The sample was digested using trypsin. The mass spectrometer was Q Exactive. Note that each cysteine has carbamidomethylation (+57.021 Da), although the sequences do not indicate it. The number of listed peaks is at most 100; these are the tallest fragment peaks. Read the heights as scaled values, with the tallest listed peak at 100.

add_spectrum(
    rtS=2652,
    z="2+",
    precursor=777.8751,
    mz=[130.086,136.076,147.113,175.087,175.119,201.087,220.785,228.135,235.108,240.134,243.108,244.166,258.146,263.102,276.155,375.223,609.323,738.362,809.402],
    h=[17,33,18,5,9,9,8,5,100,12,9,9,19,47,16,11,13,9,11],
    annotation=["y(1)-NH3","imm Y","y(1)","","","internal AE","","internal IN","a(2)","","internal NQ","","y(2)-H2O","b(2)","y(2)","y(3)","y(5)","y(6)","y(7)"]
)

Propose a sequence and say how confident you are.
DFINQQAEAYVEK
ID confidence: 99%
Lower-ranked matches: none

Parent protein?
Secretogranin-3 (SCG3, A0A9L0RZR1), residues 476 to 488.